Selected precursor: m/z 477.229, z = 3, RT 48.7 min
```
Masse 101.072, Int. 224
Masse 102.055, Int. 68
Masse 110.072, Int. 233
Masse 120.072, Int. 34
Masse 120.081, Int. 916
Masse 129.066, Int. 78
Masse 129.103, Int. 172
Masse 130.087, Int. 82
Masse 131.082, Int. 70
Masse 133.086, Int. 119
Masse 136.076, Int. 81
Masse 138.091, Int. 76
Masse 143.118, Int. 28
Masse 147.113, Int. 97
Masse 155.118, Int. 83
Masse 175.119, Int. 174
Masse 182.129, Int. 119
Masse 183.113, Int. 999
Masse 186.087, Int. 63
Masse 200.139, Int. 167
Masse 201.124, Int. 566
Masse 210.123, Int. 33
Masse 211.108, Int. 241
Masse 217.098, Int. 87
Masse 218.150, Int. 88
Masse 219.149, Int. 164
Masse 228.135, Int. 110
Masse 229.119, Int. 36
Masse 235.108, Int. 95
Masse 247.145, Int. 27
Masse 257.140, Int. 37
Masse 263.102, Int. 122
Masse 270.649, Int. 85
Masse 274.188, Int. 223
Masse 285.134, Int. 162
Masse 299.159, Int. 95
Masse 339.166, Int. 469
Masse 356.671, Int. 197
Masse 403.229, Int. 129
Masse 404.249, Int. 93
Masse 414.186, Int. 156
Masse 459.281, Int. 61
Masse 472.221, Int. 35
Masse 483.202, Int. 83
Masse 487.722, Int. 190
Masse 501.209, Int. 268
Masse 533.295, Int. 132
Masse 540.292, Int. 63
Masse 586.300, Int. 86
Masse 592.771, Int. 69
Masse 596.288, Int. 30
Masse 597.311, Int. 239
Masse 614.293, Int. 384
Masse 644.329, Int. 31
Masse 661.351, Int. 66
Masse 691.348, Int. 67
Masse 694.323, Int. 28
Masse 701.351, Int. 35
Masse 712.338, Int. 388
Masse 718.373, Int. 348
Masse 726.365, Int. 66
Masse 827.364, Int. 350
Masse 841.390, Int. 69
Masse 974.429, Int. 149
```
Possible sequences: {"EVQVFDN[+0.9840]GHEVR": "near certain, 99%"}
Chemical formula: C61H92N18O22
Theoretical neutral mass: 1428.6634 Da
Share of listed intensity explained: 58%
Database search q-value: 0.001
Measured neutral mass: 1428.665 Da
Peak identities:
```
Masse 101.072, Int. 224 immonium Q
Masse 102.055, Int. 68 a1
Masse 110.072, Int. 233 immonium H
Masse 120.072, Int. 34 ?
Masse 120.081, Int. 916 immonium F
Masse 129.066, Int. 78 ?
Masse 129.103, Int. 172 ?
Masse 130.087, Int. 82 ?
Masse 131.082, Int. 70 ?
Masse 133.086, Int. 119 ?
Masse 136.076, Int. 81 ?
Masse 138.091, Int. 76 ?
Masse 143.118, Int. 28 ?
Masse 147.113, Int. 97 ?
Masse 155.118, Int. 83 ?
Masse 175.119, Int. 174 y1
Masse 182.129, Int. 119 ?
Masse 183.113, Int. 999 ?
Masse 186.087, Int. 63 ?
Masse 200.139, Int. 167 internal VQ-CO
Masse 201.124, Int. 566 a2
Masse 210.123, Int. 33 ?
Masse 211.108, Int. 241 b2-H2O
Masse 217.098, Int. 87 ?
Masse 218.150, Int. 88 ?
Masse 219.149, Int. 164 internal VF-CO
Masse 228.135, Int. 110 internal VQ
Masse 229.119, Int. 36 b2
Masse 235.108, Int. 95 internal FD-CO
Masse 247.145, Int. 27 internal VF
Masse 257.140, Int. 37 ?
Masse 263.102, Int. 122 internal FD
Masse 270.649, Int. 85 y4 2+
Masse 274.188, Int. 223 y2
Masse 285.134, Int. 162 ?
Masse 299.159, Int. 95 y5 2+
Masse 339.166, Int. 469 b3-H2O
Masse 356.671, Int. 197 y6 2+
Masse 403.229, Int. 129 y3
Masse 404.249, Int. 93 ?
Masse 414.186, Int. 156 y7 2+
Masse 459.281, Int. 61 ?
Masse 472.221, Int. 35 ?
Masse 483.202, Int. 83 ?
Masse 487.722, Int. 190 y8 2+
Masse 501.209, Int. 268 ?
Masse 533.295, Int. 132 ?
Masse 540.292, Int. 63 y4
Masse 586.300, Int. 86 ?
Masse 592.771, Int. 69 y10-NH3 2+
Masse 596.288, Int. 30 ?
Masse 597.311, Int. 239 y5
Masse 614.293, Int. 384 ?
Masse 644.329, Int. 31 ?
Masse 661.351, Int. 66 ?
Masse 691.348, Int. 67 ?
Masse 694.323, Int. 28 y6-H2O
Masse 701.351, Int. 35 ?
Masse 712.338, Int. 388 y6
Masse 718.373, Int. 348 ?
Masse 726.365, Int. 66 ?
Masse 827.364, Int. 350 y7
Masse 841.390, Int. 69 ?
Masse 974.429, Int. 149 y8
```

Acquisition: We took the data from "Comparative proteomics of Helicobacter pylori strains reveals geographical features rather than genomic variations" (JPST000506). Experimental condition: organism: Helicobacter pylori. Proteolytic enzyme: trypsin.